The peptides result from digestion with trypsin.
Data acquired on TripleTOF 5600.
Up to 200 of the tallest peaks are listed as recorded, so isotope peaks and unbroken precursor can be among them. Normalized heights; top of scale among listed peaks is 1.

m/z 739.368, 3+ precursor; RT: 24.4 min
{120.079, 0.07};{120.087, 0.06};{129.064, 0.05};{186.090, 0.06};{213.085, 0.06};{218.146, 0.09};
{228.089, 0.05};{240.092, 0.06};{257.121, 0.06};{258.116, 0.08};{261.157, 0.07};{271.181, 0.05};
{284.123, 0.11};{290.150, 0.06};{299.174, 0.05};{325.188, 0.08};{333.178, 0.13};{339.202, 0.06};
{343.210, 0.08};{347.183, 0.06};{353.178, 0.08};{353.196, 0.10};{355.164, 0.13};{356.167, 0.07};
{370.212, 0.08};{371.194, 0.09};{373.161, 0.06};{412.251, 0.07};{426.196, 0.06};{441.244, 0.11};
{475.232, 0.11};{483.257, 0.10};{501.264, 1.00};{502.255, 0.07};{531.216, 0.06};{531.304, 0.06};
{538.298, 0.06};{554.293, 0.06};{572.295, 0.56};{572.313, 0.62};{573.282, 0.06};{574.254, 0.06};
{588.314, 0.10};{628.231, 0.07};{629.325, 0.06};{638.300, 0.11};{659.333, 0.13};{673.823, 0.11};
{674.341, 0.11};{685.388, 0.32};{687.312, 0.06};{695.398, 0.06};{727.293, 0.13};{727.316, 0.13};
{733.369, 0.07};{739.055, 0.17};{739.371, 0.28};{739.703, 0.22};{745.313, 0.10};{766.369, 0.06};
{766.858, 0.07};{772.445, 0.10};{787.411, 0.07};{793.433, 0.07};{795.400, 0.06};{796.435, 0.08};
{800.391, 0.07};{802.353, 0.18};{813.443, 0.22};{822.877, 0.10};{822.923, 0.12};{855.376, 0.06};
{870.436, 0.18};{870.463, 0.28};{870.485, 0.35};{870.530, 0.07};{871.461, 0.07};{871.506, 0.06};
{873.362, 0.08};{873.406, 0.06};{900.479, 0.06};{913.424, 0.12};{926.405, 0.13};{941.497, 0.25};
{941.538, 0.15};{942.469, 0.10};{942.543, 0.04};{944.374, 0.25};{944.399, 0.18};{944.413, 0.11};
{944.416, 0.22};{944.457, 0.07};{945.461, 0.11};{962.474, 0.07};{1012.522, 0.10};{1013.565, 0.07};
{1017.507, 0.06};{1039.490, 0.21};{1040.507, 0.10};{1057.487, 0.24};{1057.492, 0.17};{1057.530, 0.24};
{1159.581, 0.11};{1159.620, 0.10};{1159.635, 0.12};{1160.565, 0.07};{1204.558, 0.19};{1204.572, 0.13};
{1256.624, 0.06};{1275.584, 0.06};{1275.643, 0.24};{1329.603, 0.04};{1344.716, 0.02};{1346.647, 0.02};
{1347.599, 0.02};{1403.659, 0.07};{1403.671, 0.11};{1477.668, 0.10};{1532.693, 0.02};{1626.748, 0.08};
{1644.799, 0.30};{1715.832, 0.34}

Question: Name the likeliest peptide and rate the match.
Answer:
* EQLC[Carbamidomethyl]DVGAAIFAAGQLAPADAK - 0.99

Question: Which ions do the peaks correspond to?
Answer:
| m/z | ion |
|---|---|
| 218.146 | y(2) |
| 333.178 | y(3) |
| 501.264 | y(5) |
| 572.313 | y(6) |
| 685.388 | y(7) |
| 813.443 | y(8) |
| 870.463 | y(9) |
| 941.497 | y(10) |
| 1012.522 | y(11) |
| 1159.620 | y(12) |
| 371.194 | b(3) |
| 531.216 | b(4) |
| 745.313 | b(6) |
| 802.353 | b(7) |
| 873.362 | b(8) |
| 944.413 | b(9) |
| 1057.492 | b(10) |
| 1204.572 | b(11) |
| 1275.584 | b(12) |
| 1346.647 | b(13) |
| 1403.659 | b(14) |
| 1644.799 | b(16) |
| 1715.832 | b(17) |
| 483.257 | y(5)-H2O |
| 554.293 | y(6)-H2O |
| 796.435 | y(8)-NH3 |
| 240.092 | b(2)-H2O |
| 353.178 | b(3)-H2O |
| 628.231 | b(5)-H2O |
| 727.316 | b(6)-H2O |
| 855.376 | b(8)-H2O |
| 926.405 | b(9)-H2O |
| 1039.490 | b(10)-H2O |
| 1329.603 | b(13)-NH3 |
| 733.369 | precursor-H2O^3 |
| 739.371 | precursor^3 |
| 129.064 | internal-GA |
| 257.121 | internal-AGQ |
| 261.157 | internal-IF |
| 284.123 | internal-PAD |
| 290.150 | internal-FAA |
| 120.079 | imm. F |
| 739.703 | precursor^3 13C |
| 871.461 | y(9) 13C |

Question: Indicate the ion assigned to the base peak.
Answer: It is y(5) at m/z 501.264: the last 5 residues (PADAK), charge 1+.